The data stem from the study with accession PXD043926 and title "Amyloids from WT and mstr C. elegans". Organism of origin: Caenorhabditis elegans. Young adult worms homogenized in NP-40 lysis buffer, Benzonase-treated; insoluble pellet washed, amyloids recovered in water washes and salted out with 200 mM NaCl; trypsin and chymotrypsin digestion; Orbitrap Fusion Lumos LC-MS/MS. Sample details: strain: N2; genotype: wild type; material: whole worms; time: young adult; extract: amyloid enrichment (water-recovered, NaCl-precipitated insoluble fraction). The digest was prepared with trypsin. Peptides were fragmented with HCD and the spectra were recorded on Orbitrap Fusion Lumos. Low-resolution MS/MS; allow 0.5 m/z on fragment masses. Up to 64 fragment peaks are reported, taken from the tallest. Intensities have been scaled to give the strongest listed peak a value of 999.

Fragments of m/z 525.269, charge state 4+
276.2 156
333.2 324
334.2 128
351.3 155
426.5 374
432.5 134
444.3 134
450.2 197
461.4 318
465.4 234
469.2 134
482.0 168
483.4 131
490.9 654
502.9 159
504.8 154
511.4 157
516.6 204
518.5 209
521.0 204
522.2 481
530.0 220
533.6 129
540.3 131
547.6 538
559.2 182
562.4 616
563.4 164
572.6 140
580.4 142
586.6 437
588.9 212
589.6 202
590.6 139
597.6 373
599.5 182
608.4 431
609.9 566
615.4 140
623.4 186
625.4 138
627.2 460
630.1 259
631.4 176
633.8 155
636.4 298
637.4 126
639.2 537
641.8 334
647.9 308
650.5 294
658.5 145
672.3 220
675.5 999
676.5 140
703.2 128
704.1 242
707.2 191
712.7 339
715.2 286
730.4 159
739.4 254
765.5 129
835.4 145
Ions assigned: y2 = 333.2, y3 = 461.4, y4 = 562.4, y5 = 675.5, b9++ = 504.8, b11++ = 597.6, b12++ = 647.9, b13++ = 712.7, b5 or b10++ = 540.3, y4 isotope = 563.4, y5 isotope = 676.5
ID: SDAEHKLNLANTEITQWK, probability 99%
Modifications: none; Theoretical neutral mass: 2097.0491 Da; Intensity explained: 24%; Bond coverage: 7 of 17; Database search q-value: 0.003; Protein match: Paramyosin (unc-15, P10567); Organism: Caenorhabditis elegans; Precursor neutral mass: 2097.047 Da